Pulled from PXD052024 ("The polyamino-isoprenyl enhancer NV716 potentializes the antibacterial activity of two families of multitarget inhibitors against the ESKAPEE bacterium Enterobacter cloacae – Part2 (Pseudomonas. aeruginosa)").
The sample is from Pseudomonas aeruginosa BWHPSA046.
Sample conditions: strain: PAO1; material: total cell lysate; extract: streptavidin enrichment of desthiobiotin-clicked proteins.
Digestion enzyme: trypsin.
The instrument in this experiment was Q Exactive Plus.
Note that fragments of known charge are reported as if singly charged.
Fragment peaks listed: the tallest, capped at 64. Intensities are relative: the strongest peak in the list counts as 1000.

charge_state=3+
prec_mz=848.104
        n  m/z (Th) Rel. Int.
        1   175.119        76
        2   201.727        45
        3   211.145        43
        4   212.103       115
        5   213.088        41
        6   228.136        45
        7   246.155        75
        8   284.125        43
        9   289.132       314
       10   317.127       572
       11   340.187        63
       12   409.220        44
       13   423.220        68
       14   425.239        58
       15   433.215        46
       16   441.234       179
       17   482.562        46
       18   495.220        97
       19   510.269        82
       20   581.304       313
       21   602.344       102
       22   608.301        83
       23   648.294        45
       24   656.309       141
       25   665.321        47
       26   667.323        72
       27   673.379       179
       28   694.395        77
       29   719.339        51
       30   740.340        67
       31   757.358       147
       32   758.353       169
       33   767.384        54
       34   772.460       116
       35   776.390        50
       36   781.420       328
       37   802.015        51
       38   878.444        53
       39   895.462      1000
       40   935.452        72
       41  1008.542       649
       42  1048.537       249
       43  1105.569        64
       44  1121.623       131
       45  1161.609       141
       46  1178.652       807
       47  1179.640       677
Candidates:
#1 [+57.0215]-VC[+57.0215]PIETPEGPNIGLINSLATYAR: 0.85
Modifications: carbamidomethylation on the N-terminus and carbamidomethylation on C2
Formula: C111H180N30O36S
Theoretical neutral mass: 2541.2897 Da
Cleavages seen: 14 of 22
Measured neutral mass: 2541.290 Da
Stretches of unproven order: V1-C2, P3-E5, P7-I12
Assigned peaks: {"y8+": 895.462, "y11+": 1178.652, "y9+": 1008.542, "b2+": 317.127, "y7+": 781.420, "a2+": 289.132, "y5+": 581.304, "internal PIET": 441.234, "b6+": 757.358, "b5+": 656.309, "y10+": 1121.623, "internal PN": 212.103, "internal PEGPN": 495.220, "internal PEGPNI": 608.301, "y4+": 510.269, "y6+": 694.395, "y1+": 175.119, "y2+": 246.155, "internal PIE": 340.187, "y8-NH3+": 878.444, "internal NI": 228.136, "y3+": 409.220, "internal PI": 211.145, "internal PEG": 284.125}